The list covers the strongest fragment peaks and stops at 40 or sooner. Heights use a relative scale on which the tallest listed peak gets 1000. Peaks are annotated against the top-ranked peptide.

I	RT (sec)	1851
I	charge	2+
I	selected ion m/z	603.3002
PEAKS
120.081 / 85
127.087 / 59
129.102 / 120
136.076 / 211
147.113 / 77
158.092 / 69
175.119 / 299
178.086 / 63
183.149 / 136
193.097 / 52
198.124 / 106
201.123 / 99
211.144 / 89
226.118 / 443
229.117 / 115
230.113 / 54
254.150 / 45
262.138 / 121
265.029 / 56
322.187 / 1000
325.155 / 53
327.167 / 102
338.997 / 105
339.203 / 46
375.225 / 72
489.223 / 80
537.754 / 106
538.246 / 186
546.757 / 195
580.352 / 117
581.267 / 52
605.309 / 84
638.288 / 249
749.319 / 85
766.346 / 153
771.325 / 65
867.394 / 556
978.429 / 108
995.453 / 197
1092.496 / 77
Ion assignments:
immonium F	120.08
y1-NH3	158.09
y1	175.12
a2	183.15
int(PQ-CO)	198.12
b2	211.14
int(PQ)	226.12
int(QT)	230.11
y2	322.19
int(PQT)	327.17
b3	339.20
y9-H2O(2+)	489.22
y10-H2O(2+)	537.75
y10-NH3(2+)	538.25
y10(2+)	546.76
y5	581.27
y6	638.29
y7-NH3	749.32
y7	766.35
y8	867.39
y9-NH3	978.43
y9	995.45
Call: IPQTQGGSDFR
Probability: 0.99
Modifications: none
Elemental formula: C51H80N16O18
Theoretical neutral mass: 1204.5836 Da
Cleavages seen: 8 of 10
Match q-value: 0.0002
From protein: NADH-ubiquinone oxidoreductase 75 kDa subunit (PTSG_03288, F2U4R5)
Position in protein: 373-383

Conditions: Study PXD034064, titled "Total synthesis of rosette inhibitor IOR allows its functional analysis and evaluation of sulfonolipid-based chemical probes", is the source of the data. The digesting enzyme was trypsin.